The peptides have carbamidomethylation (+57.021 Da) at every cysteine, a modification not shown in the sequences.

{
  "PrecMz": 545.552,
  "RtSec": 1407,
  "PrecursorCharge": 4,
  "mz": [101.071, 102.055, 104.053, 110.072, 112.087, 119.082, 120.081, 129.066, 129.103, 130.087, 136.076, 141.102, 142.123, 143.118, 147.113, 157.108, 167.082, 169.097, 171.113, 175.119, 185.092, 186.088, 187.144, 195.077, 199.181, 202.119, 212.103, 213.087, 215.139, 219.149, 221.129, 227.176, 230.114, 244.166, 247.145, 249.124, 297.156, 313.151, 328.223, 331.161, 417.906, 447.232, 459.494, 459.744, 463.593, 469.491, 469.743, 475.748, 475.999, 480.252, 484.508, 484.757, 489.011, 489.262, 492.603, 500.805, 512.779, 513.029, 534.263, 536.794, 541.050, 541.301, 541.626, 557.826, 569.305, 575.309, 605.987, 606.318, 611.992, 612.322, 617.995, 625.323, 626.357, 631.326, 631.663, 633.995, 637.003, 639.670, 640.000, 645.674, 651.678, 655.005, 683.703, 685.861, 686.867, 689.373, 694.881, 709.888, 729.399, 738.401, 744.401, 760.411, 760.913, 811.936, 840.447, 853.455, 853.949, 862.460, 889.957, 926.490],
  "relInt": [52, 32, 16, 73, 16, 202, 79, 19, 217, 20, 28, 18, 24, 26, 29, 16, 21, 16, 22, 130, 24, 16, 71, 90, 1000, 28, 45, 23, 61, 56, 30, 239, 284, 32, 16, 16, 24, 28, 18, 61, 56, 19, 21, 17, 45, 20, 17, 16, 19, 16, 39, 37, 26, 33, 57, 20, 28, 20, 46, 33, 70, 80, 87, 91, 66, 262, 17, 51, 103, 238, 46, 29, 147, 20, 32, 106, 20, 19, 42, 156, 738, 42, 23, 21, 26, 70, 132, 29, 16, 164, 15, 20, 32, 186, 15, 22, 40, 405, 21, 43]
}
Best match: LITQTFSHHNQLAQKTRR (0.99)
Modifications: none
Share of listed intensity explained: 67%
Protein match: Nuclear migration protein nudC (NUDC, Q9Y266)
Location: 54-71
Species: Homo sapiens
Neutral mass: 2178.179 Da
Fragment ions:
m/z 101.071: Q immonium
m/z 110.072: H immonium
m/z 112.087: R-NH3 immonium
m/z 120.081: F immonium
m/z 157.108: y1-H2O
m/z 175.119: y1
m/z 187.144: IT-CO internal
m/z 199.181: a2
m/z 202.119: TQ-CO internal
m/z 212.103: TQ-H2O internal
m/z 215.139: IT internal
m/z 221.129: TF-CO internal
m/z 227.176: b2
m/z 230.114: TQ internal
m/z 249.124: TF internal
m/z 313.151: TQT-H2O internal
m/z 328.223: b3
m/z 331.161: TQT internal
m/z 417.906: y10^3+
m/z 463.593: y11^3+
m/z 489.011: y16^4+
m/z 489.262: y16^4+ M+1
m/z 492.603: y12^3+
m/z 500.805: y8^2+
m/z 541.050: parent-H2O^4+
m/z 541.301: parent-NH3^4+
m/z 541.626: y13^3+
m/z 557.826: y9^2+
m/z 575.309: y14^3+
m/z 617.995: y15^3+
m/z 626.357: y10^2+
m/z 651.678: y16^3+
m/z 689.373: y17^3+
m/z 694.881: y11^2+
m/z 729.399: y12-H2O^2+
m/z 738.401: y12^2+
m/z 811.936: y13^2+
m/z 853.455: y14-H2O^2+
m/z 853.949: y14-NH3^2+
m/z 862.460: y14^2+
m/z 926.490: y15^2+

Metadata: Organism(s): Homo sapiens. Sample details: strain: K562; material: cytoplasmic fraction; extract: total protein; method: nanoLC-MS/MS Q Exactive Plus, data-dependent; fraction: unfractionated. The proteins were cleaved with trypsin. The spectra were recorded with HCD fragmentation.